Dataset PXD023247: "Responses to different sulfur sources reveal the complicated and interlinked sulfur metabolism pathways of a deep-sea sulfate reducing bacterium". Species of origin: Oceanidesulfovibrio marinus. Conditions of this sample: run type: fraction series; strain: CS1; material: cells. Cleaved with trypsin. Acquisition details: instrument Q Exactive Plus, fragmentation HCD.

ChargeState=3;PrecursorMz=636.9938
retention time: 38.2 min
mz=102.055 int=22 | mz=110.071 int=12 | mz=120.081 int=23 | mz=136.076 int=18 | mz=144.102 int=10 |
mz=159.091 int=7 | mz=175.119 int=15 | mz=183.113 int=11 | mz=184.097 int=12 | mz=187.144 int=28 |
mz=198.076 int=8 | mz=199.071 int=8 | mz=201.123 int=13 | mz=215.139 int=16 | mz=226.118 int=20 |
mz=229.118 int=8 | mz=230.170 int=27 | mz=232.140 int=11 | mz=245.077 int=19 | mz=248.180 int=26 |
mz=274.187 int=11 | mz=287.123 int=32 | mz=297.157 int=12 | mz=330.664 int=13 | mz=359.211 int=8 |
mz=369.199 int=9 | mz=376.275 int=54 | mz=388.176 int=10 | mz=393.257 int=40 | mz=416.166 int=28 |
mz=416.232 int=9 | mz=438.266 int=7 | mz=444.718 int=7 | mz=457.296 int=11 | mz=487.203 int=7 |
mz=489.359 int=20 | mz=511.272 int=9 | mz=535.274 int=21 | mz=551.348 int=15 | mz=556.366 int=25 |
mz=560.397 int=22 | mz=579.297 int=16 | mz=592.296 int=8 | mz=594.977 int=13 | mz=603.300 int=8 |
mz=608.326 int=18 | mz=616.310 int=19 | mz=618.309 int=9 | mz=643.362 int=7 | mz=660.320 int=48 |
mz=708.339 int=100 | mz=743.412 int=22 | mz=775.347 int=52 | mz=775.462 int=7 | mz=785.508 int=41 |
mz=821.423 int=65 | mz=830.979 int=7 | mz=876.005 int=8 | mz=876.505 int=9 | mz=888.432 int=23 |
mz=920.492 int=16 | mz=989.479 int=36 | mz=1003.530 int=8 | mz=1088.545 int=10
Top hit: [TMT6plex]-DAYEIVTLDGSFHGR
Match confidence: almost certain
Mods: a TMT 6/10/11-plex tag on the N-terminus; Calculated monoisotopic mass: 1907.9580 Da; Intensity explained: 51%; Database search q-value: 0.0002; Organism: Oceanidesulfovibrio marinus; Precursor neutral mass: 1907.960 Da
Fragment matches: b4 (708.34) | b5 (821.42) | y7 (775.35) | y6 (660.32) | y9 (989.48) | TL-28 internal (187.14) | cleaved tag (230.17) | y8 (888.43) | imm(F) (120.08) | imm(E) (102.06) | imm(Y) (136.08) | b6 (920.49) | b3 (579.30) | TL internal (215.14) | y1 (175.12) | VT internal (201.12) | y6^2+ (330.66) | imm(H) (110.07) | y2 (232.14) | VT-18 internal (183.11) | y10 (1088.55) | y7^2+ (388.18) | b2 (416.23) | y3 (369.20) | y5 (603.30) | LD internal (229.12) | b7-18 (1003.53) | y8^2+ (444.72)